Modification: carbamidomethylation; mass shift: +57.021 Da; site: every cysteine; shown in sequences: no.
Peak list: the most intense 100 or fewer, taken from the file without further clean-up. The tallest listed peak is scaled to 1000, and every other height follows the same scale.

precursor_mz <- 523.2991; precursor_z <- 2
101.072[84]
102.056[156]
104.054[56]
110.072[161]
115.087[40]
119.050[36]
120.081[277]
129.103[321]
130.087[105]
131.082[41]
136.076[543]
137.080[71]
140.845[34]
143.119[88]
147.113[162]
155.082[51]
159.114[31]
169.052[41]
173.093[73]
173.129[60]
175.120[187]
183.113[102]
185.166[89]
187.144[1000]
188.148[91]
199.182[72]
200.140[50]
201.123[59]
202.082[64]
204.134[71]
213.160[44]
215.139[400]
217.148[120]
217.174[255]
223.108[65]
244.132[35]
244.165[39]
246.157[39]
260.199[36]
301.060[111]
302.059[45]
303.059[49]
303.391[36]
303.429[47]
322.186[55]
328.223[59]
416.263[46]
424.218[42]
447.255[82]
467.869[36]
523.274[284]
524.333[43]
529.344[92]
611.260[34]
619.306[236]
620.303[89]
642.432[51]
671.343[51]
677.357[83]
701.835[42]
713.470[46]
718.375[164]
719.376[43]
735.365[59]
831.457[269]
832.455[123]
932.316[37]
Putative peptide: TILVGDSGVGK (confidence 0.99)
Modifications: none; Explained intensity: 41%; Bond coverage: 6 of 10; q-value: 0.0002; Protein match: Isoform 2 of Ras-related protein Rab-37 (RAB37, Q96AX2-2); Position in protein: 25-35; Organism: Homo sapiens; Neutral mass: 1044.584 Da
Peak labels:
- 129.10: y1-H2O
- 130.09: y1-NH3
- 147.11: y1
- 187.14: a2
- 188.15: a2 iso1
- 204.13: y2
- 215.14: b2
- 328.22: b3
- 447.26: y5
- 619.31: y7
- 718.38: y8
- 719.38: y8 iso1
- 831.46: y9
- 832.46: y9 iso1

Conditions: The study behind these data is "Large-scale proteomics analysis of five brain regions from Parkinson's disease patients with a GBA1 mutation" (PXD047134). Biological source: Homo sapiens. Sample conditions: material: brain tissue; clinical group: idiopathic Parkinson's disease. The proteins were cleaved with trypsin. These are HCD spectra acquired on Q Exactive HF.